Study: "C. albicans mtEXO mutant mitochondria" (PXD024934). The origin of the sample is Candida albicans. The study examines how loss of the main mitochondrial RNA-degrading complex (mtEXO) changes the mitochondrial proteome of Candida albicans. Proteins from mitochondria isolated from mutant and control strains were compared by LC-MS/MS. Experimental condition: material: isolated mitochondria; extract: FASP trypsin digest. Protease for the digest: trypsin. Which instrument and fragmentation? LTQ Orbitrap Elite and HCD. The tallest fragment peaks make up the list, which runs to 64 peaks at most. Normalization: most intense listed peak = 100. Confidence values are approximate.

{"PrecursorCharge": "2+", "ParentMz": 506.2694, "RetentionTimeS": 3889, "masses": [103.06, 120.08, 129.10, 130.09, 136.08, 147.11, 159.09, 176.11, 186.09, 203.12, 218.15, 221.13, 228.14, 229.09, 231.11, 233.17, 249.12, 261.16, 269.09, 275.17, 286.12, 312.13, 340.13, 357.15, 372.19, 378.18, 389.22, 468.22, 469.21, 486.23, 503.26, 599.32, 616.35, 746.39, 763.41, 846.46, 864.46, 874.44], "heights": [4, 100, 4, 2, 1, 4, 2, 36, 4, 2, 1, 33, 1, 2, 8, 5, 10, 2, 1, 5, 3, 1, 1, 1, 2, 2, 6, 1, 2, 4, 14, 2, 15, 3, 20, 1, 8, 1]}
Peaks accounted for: 147.11 is y1+; 218.15 is y2+; 275.17 is y3+; 389.22 is y4+; 503.26 is y5+; 616.35 is y6+; 763.41 is y7+; 864.46 is y8+; 249.12 is b2+; 129.10 is y1-H2O+; 130.09 is y1-NH3+; 372.19 is y4-NH3+; 486.23 is y5-NH3+; 599.32 is y6-NH3+; 746.39 is y7-NH3+; 846.46 is y8-H2O+; 231.11 is b2-H2O+; 378.18 is b3-H2O+; 221.13 is a2+; 228.14 is int. LN; 229.09 is int. NN; 233.17 is int. FL-CO; 261.16 is int. FL; 286.12 is int. NNG; 357.15 is int. NNGA; 120.08 is imm(F)
First choice: FTFLNNGAK [very strong, 99%]
Explained intensity: 82%
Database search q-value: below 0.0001
From protein: Cytochrome b-c1 complex subunit 2, mitochondrial (QCR2, P83782)
Position in protein: 54-62
Organism: Candida albicans
Neutral mass: 1010.524 Da